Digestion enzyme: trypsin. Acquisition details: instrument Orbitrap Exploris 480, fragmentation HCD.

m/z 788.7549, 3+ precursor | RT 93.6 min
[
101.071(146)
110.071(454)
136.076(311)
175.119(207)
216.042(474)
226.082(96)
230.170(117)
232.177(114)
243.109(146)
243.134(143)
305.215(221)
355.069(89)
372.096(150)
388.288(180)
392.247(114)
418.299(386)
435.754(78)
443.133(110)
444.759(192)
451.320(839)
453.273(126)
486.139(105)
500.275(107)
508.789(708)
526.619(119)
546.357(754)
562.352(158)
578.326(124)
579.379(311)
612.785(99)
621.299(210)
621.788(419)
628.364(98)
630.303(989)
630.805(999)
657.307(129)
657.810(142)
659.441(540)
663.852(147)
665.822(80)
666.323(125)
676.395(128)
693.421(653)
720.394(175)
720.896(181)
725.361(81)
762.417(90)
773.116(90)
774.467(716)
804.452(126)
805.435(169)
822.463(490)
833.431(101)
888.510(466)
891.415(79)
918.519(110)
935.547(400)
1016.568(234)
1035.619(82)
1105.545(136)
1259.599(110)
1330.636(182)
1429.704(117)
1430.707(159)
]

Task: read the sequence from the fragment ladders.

Given a precursor m/z of 788.7549 and a charge of 3+, the neutral mass equals 2363.243 Da.

y series, C-terminal end first, starting from the mass of water plus a proton (19.018):
y1 451.320: +432.302 = K(+304.21)
y2 579.379: +128.059 = Q
y3 693.421: +114.042 = N
y4 822.463: +129.042 = E
y5 935.547: +113.084 = L/I
Interval from the last y ion to the full peptide (MH+): 1428.70 = a stretch of undetermined residues

Series: b; read from: N-terminus; start: a proton (1.007):
b1 418.299: +417.292 = L/I with the terminal +304.21
b2 546.357: +128.058 = Q
b3 659.441: +113.084 = L/I
b4 774.467: +115.026 = D
b5 888.510: +114.043 = N
b6 1016.568: +128.058 = Q
b7 1259.599: +243.031 = Y(+79.97)
b8 1330.636: +71.037 = A
b9 1429.704: +99.068 = V

The peptide matched here is (tmtpro)-LQLDNQY(ph)AVLENQK(tmtpro); its mass is calculated as 2363.238 Da. Note that the steps do not separate L from I.

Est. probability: 99%
Identified fragments:
101.071  imm. Q
136.076  imm. Y
216.042  imm. Y(ph)
243.109  int NQ
243.134  int LE
305.215  whole tag
372.096  int QY(ph)
418.299  b1
443.133  int QY(ph)A
451.320  y1
486.139  int NQY(ph)
546.357  b2
562.352  y2-NH3
579.379  y2
659.441  b3
676.395  y3-NH3
693.421  y3
774.467  b4
804.452  y4-H2O
805.435  y4-NH3
822.463  y4
888.510  b5
918.519  y5-NH3
935.547  y5
1016.568  b6
1259.599  b7
1330.636  b8
1429.704  b9
1430.707  b9 isotope